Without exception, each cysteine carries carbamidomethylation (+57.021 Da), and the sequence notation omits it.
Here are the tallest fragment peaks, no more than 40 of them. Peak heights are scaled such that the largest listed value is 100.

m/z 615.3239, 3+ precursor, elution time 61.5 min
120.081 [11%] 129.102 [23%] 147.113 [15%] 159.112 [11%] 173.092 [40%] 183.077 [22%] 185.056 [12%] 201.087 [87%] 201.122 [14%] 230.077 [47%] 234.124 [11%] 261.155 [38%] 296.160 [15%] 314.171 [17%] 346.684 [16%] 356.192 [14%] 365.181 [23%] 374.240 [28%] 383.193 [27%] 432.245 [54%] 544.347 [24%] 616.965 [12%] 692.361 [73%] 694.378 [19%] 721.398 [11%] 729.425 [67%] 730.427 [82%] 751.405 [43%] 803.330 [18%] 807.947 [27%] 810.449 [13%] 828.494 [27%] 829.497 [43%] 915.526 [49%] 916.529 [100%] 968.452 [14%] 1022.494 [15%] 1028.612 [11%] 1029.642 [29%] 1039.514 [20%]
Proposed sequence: DNLNTRPEVIPYPSTK
Assignment confidence: strong, 90%
Formula: C81H130N22O27; Calculated monoisotopic mass: 1842.9476 Da; Mass error: +1.2 ppm; Intensity explained: 29%; Cleavages seen: 7 of 15; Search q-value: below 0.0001; Observed mass: 1842.950 Da
What each peak is:
  147.113 y1
  432.245 y4
  692.361 y6
  346.684 y6^2
  694.378 y12^2
  751.405 y13^2
  807.947 y14^2
  230.077 b2
  1039.514 b9
  129.102 y1-18
  1022.494 b9-17
Further peaks fit a co-eluting peptide: EALSVNAGIINK (2+, m/z 614.85): b2 201.087, y2 261.155, b3 314.171, y3 374.240, y5 544.347, y7 729.425, y8 828.494, y9 915.526, y10 1028.612

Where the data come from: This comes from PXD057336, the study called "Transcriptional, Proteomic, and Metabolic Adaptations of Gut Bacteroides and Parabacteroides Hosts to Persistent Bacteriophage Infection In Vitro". Digested with trypsin. Acquisition: HCD on Orbitrap Exploris 480.